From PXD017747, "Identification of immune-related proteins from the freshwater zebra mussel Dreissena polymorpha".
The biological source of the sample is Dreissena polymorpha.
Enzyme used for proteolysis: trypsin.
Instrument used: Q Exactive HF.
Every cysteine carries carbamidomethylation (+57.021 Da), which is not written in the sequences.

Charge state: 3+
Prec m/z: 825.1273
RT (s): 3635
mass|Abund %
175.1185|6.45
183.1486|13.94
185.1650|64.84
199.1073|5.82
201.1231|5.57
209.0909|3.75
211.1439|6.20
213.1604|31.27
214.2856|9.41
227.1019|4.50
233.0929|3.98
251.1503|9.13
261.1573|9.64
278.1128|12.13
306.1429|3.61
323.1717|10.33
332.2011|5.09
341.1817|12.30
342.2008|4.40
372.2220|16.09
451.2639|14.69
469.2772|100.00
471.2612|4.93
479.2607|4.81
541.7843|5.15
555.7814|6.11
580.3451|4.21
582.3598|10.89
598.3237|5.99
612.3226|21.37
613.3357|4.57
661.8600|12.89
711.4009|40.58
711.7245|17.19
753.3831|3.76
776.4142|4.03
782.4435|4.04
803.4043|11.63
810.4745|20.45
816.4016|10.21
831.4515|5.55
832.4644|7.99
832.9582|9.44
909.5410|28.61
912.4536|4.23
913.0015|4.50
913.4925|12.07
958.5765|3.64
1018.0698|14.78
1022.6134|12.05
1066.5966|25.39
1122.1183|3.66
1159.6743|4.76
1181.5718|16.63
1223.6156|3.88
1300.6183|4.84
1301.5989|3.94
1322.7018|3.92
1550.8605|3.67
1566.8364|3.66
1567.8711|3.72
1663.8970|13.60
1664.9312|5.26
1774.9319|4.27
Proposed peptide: VIEPPLYTGSKEHIVVELPPGAK
Posterior probability: 99%
Other contenders: -
Modifications: none; Chemical formula: C115H185N27O33; Calculated monoisotopic mass: 2472.3628 Da; Mass error: -1.1 ppm; Bond coverage: 14 of 22; Protein's organism: Dreissena polymorpha; Measured neutral mass: 2472.360 Da; Order not fixed by the main ion series: V1-I2, P5-L6, G9-E12, P20-K23
Fragment annotation: 183.1486 internal PL-CO, 185.1650 a2, 199.1073 internal EP-CO, 201.1231 y2-NH3, 209.0909 internal EP-H2O, 211.1439 internal PL, 213.1604 b2, 227.1019 internal EP, 251.1503 internal HI, 323.1717 internal PPGA, 342.2008 b3, 372.2220 y4, 469.2772 y5, 471.2612 internal PPLY, 479.2607 internal EHIV, 580.3451 y11 2+, 582.3598 y6, 711.4009 y7, 810.4745 y8, 831.4515 y16 2+, 832.4644 b15 2+, 909.5410 y9, 913.0015 y17 2+, 913.4925 b8, 1018.0698 y19 2+, 1022.6134 y10, 1066.5966 y20 2+, 1122.1183 y21-H2O 2+, 1159.6743 y11, 1663.8970 b15